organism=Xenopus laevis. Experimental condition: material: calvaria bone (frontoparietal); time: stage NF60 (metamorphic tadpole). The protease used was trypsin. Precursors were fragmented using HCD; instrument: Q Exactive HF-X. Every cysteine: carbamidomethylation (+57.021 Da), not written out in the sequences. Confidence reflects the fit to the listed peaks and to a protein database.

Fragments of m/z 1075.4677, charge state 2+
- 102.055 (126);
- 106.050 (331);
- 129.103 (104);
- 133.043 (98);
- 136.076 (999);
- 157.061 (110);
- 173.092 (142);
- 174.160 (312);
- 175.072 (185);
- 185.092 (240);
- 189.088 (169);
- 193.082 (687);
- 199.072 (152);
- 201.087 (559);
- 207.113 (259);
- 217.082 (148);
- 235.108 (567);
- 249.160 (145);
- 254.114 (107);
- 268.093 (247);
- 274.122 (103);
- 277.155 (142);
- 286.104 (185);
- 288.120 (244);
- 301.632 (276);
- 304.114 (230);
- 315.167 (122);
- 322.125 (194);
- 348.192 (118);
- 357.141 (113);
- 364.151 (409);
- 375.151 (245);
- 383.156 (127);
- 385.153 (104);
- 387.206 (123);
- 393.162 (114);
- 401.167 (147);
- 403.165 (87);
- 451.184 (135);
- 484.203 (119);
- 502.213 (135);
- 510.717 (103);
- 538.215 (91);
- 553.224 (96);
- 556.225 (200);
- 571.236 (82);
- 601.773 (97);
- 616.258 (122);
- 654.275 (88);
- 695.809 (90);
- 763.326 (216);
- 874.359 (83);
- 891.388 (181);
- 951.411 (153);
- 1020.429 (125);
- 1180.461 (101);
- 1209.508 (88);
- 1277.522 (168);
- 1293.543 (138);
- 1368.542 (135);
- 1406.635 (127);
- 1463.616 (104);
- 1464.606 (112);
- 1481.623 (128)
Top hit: STPSSETNFQECLLYAESS, 0.95
Elemental formula: C90H136N22O37S
Theoretical neutral mass: 2148.9157 Da
Mass error: +2.4 ppm
Matched intensity: 50%
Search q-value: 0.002
Precursor neutral mass: 2148.921 Da
Cleavage: one end was not made by the enzyme
Residues the ladder does not order: S1-T2, P3-F9, Q10-C12
Annotation:
102.055: imm E
106.050: y1
133.043: imm C(cam)
136.076: imm Y
175.072: y2-H2O
189.088: b2
193.082: y2
288.120: int(AES)
304.114: y3-H2O
322.125: y3
348.192: int(LYA)
364.151: int(YAE)
375.151: y4-H2O
385.153: int(ECL-H2O)
387.206: int(CLL)
393.162: y4
401.167: int(PSSE)
403.165: int(ECL)
451.184: int(YAES)
502.213: int(PSSET)
538.215: y5-H2O
556.225: y5
571.236: b6-H2O
616.258: int(PSSETN)
951.411: b9
1368.542: b12
1463.616: b13-H2O
1464.606: b13-NH3
1481.623: b13